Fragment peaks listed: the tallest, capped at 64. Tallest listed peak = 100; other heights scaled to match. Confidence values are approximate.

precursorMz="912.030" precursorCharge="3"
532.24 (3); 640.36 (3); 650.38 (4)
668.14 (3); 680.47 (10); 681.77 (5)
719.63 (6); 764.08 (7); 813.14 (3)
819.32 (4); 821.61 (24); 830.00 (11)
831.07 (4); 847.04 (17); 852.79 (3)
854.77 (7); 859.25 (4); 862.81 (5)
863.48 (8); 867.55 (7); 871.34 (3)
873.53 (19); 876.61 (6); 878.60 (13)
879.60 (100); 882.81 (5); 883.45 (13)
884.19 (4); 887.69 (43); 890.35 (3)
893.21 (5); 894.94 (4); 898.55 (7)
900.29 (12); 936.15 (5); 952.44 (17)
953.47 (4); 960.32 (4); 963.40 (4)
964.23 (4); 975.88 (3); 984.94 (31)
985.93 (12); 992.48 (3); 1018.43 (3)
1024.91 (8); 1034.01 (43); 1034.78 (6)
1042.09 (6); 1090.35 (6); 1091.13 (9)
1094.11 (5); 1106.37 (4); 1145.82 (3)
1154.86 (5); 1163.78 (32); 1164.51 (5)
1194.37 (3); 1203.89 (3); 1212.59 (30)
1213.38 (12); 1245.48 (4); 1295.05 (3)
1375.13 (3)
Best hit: FYDEIYFDS[+79.9663]DS[+79.9663]EDEDKTVTKK
Confidence: fair, 70%
Lower-ranked matches: FYDEIYFDS[+79.9663]DSEDEDKTVT[+79.9663]KK [speculative, 10%]; FYDEIYFDS[+79.9663]DSEDEDKT[+79.9663]VTKK [speculative, 10%]
Protein: E2F-associated phosphoprotein (Eapp, Q5BU09)
Position in protein: 101-121
Protein's organism: Mus musculus
Observed mass: 2733.068 Da
Fragment assignments, assuming the first: y11++ 680.47, y13++ 821.61, y14++ 878.60, y15++ 952.44, y16++ 1034.01, y19++ 1212.59, b5 668.14, y14-H3PO4++ 830.00, y16-H3PO4++ 984.94, y19-H3PO4++ 1163.78, b5-H2O 650.38, parent-H3PO4+++ 879.60

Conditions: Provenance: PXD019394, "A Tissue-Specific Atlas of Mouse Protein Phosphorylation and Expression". The sample under study is from Mus musculus. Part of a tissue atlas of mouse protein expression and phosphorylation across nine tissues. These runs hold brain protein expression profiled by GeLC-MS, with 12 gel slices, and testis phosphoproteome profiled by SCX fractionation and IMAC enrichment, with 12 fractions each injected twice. Recorded for this sample: run type: fraction series; material: testis; extract: phosphopeptides, SCX-IMAC enrichment; fraction: 10. Digestion of the proteins employed trypsin. MS2 spectra: CID, acquired on LTQ Orbitrap. Low-resolution MS/MS; allow 0.5 m/z on fragment masses.